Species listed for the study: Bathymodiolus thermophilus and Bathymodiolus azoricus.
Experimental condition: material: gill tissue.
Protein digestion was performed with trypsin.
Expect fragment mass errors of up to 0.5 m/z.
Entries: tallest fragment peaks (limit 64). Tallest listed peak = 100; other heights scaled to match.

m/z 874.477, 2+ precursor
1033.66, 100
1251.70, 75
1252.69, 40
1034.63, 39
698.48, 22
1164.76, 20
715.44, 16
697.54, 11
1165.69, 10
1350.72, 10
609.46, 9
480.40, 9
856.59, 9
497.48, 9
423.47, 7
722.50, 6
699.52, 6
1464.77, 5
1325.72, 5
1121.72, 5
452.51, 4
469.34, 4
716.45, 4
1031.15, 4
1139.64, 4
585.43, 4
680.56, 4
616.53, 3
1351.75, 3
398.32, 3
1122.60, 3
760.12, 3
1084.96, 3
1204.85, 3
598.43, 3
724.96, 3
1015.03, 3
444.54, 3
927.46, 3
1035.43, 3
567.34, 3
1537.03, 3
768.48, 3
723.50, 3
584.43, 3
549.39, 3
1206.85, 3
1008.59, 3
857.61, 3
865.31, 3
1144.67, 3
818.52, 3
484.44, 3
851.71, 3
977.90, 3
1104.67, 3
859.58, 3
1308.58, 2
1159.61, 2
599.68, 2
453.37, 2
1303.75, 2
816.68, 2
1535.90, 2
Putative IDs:
#1 VLANVSMPDVLWYLK: high
Calculated mass: 1746.9379 Da; Share of listed intensity explained: 81%; Bonds covered: 10 of 14; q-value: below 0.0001; Residues whose order the peaks leave open: V1-L2, P8-D9, Y13-K15
Ions assigned: 398.32 -> b4; 423.47 -> y3; 469.34 -> a5; 480.40 -> b5-NH3; 497.48 -> b5; 567.34 -> b6-NH3; 584.43 -> b6; 609.46 -> y4; 697.54 -> b7-H2O; 698.48 -> b7-NH3; 699.52 -> b7-NH3 M+1; 715.44 -> b7; 716.45 -> b7 M+1; 722.50 -> y5; 723.50 -> y5 M+1; 768.48 -> y13(2+); 927.46 -> b9; 1008.59 -> b10-H2O; 1033.66 -> y8; 1034.63 -> y8 M+1; 1121.72 -> b11-H2O; 1139.64 -> b11; 1164.76 -> y9; 1165.69 -> y9 M+1; 1251.70 -> y10; 1252.69 -> y10 M+1; 1325.72 -> b12; 1350.72 -> y11; 1351.75 -> y11 M+1; 1464.77 -> y12; 1535.90 -> y13